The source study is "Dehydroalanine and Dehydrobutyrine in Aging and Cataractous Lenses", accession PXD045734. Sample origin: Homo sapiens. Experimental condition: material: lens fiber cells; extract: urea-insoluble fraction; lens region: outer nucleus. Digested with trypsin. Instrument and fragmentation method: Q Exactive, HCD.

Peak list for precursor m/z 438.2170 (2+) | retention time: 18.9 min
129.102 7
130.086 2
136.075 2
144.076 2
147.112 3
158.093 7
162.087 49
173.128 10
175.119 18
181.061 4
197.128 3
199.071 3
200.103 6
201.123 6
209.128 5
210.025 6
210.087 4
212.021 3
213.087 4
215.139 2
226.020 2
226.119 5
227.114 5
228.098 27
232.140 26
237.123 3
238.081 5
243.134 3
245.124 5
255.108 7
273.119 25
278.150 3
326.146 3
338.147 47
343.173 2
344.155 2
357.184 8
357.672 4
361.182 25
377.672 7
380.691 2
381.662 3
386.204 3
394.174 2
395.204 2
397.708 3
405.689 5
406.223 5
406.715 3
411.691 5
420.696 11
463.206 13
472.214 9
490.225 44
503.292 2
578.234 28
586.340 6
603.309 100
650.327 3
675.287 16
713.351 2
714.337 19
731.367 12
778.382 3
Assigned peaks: y(1)-NH3 (158.093), y(1) (175.119), int LE-CO (215.139), y(2) (232.140), int LE (243.134), a(2) (245.124), b(2)-H2O (255.108), b(2) (273.119), y(3)-H2O (343.173), y(3)-NH3 (344.155), y(6)-H2O²⁺ (357.184), y(6)-NH3²⁺ (357.672), y(3) (361.182), b(3) (386.204), y(4)-H2O (472.214), y(4) (490.225), y(5) (603.309), y(6)-H2O (713.351), y(6)-NH3 (714.337), y(6) (731.367)
Shortlist:
* (+57.02)-SQLEEGR (fairly high, 90%)
Modifications: carbamidomethylation on the N-terminus; Chemical formula: C34H58N12O15; Calculated mass: 874.4145 Da; Intensity explained: 49%; From protein: Filensin (BFSP1, Q12934); Location: 223-229; Protein's organism: Homo sapiens; Neutral mass: 874.419 Da; Residues the ladder does not order: none